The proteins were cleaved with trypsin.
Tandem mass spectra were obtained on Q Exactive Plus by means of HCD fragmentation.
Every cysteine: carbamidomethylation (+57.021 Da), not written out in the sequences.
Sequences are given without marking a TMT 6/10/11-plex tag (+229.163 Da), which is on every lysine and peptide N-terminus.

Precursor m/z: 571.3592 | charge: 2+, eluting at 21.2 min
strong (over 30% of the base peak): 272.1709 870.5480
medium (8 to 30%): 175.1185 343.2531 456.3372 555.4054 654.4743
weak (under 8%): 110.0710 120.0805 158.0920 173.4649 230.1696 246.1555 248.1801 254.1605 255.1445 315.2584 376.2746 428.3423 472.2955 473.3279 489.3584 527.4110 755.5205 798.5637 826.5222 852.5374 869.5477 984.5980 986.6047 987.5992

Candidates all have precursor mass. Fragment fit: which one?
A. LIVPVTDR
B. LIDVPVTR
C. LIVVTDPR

Answer: C
b and y ions matched: 4 for A, 4 for B and 8 for C.

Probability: 99%
Annotated peaks:
272.1709 y2+
870.5480 b6+
555.4054 b3+
456.3372 b2+
343.2531 b1+
175.1185 y1+
654.4743 b4+
230.1696 intact tag
255.1445 y2-NH3+
755.5205 b5+
852.5374 b6-H2O+
315.2584 a1+
254.1605 y2-H2O+
428.3423 a2+
527.4110 a3+
158.0920 y1-NH3+